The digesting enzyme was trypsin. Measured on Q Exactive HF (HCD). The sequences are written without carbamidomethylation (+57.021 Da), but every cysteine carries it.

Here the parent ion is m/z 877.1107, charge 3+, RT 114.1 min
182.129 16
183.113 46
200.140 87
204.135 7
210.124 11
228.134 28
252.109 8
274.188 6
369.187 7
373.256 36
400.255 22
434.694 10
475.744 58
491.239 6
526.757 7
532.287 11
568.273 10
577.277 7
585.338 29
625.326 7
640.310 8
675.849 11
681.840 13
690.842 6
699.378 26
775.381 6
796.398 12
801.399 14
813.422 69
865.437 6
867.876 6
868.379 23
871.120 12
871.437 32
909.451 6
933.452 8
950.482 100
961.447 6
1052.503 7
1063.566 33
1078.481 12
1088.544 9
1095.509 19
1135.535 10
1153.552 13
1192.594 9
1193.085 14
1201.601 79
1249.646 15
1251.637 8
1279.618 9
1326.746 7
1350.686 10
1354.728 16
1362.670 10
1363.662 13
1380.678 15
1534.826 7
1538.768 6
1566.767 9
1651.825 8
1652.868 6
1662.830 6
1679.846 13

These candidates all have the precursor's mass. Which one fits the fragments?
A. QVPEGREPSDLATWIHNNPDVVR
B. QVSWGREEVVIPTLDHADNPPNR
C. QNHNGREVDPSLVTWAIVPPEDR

A, sequence QVPEGREPSDLATWIHNNPDVVR. Matched b and y ions stand at 24 for A, 2 for B and 0 for C.

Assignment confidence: 99%
Ions assigned: 200.140 = a2+ | 210.124 = b2-H2O+ | 228.134 = b2+ | 252.109 = internal-HN | 274.188 = y2+ | 373.256 = y3+ | 475.744 = y8++ | 532.287 = y9++ | 585.338 = y5+ | 625.326 = y10++ | 675.849 = y11++ | 681.840 = b13-H2O++ | 690.842 = b13++ | 699.378 = y6+ | 796.398 = b7+ | 801.399 = y21+++ | 813.422 = y7+ | 871.437 = p-NH3+++ | 933.452 = y8-NH3+ | 950.482 = y8+ | 1063.566 = y9+ | 1078.481 = b10-NH3+ | 1088.544 = y19++ | 1095.509 = b10+ | 1192.594 = y21-H2O++ | 1193.085 = y21-NH3++ | 1201.601 = y21++ | 1249.646 = y10+ | 1251.637 = a12+ | 1279.618 = b12+ | 1350.686 = y11+ | 1362.670 = b13-H2O+ | 1363.662 = b13-NH3+ | 1380.678 = b13+ | 1534.826 = y13+ | 1538.768 = a14+ | 1566.767 = b14+ | 1679.846 = b15+